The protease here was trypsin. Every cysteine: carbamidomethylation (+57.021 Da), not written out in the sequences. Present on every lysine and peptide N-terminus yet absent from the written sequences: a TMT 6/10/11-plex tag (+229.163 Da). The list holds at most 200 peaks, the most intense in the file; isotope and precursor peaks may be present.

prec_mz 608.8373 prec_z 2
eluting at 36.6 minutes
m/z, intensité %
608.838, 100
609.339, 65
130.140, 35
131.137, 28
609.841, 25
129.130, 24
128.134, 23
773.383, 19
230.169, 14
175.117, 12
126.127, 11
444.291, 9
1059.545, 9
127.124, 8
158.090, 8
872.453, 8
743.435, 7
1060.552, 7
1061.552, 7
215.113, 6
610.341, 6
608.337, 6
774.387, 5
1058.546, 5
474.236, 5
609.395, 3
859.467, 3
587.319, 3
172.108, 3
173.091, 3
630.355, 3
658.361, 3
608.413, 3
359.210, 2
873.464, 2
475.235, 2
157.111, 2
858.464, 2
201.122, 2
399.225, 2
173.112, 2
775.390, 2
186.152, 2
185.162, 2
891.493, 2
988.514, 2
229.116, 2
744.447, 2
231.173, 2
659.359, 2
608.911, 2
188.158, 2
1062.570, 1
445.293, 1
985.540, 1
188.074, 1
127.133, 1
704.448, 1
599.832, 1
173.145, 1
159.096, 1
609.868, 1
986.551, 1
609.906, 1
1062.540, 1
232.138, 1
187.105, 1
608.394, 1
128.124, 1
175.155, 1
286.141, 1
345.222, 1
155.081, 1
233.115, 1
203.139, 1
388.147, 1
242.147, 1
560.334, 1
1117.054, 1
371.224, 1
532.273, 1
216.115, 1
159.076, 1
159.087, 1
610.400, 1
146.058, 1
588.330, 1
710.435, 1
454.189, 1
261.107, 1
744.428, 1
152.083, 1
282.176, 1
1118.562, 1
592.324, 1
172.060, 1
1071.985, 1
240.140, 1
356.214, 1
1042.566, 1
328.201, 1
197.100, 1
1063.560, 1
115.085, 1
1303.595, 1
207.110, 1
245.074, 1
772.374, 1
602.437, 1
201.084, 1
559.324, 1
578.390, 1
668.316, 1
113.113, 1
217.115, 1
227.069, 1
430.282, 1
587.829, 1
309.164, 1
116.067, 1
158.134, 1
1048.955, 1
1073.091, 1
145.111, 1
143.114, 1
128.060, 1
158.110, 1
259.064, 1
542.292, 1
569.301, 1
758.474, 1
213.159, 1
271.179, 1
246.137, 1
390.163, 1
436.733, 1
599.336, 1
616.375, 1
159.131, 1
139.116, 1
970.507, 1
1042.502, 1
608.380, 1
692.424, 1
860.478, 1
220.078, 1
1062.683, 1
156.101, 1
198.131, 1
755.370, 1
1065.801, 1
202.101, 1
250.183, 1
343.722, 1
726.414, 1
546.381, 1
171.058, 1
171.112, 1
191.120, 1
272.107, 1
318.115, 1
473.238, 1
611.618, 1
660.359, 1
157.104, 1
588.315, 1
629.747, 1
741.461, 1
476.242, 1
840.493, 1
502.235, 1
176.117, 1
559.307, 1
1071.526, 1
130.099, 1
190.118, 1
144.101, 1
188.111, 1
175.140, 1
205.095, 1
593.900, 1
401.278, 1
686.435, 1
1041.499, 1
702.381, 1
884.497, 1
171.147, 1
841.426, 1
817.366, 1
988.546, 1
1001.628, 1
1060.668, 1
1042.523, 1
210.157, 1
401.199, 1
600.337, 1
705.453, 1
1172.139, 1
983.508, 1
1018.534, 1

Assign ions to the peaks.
[(126.127, "reporter"), (127.124, "reporter"), (127.133, "reporter"), (128.124, "reporter"), (128.134, "reporter"), (129.130, "reporter"), (130.140, "reporter"), (131.137, "reporter"), (158.090, "y1-NH3"), (171.112, "int LG"), (175.117, "y1"), (185.162, "int VL-CO"), (201.122, "int DI-CO"), (213.159, "int VL"), (215.113, "y2-NH3"), (216.115, "y2-NH3 isotope"), (229.116, "int DI"), (230.169, "cleaved tag"), (231.173, "cleaved tag isotope"), (232.138, "y2"), (286.141, "int ADV"), (328.201, "y3-NH3"), (345.222, "y3"), (359.210, "b1"), (444.291, "y4"), (445.293, "y4 isotope"), (474.236, "b2"), (475.235, "b2 isotope"), (476.242, "b2 2nd isotope"), (542.292, "y5-NH3"), (559.324, "y5"), (569.301, "b3-H2O"), (587.319, "b3"), (599.832, "precursor-H2O++"), (600.337, "precursor-H2O++ isotope"), (608.838, "precursor++"), (609.339, "precursor++ isotope"), (609.841, "precursor++ 2nd isotope"), (610.341, "precursor++ 3rd isotope"), (630.355, "y6"), (658.361, "b4"), (659.359, "b4 isotope"), (660.359, "b4 2nd isotope"), (726.414, "y7-NH3"), (743.435, "y7"), (755.370, "b5-H2O"), (773.383, "b5"), (774.387, "b5 isotope"), (775.390, "b5 2nd isotope"), (841.426, "y8-NH3"), (858.464, "y8"), (872.453, "b6"), (873.464, "b6 isotope"), (985.540, "b7"), (986.551, "b7 isotope"), (1042.566, "b8")]

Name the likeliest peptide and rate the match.
EDIADVLGR [0.99]

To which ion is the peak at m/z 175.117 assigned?
It is y1 at m/z 175.117: the last residue (R), charge 1+.

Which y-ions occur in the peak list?
y1, y2, y3, y4, y5, y6, y7 and y8.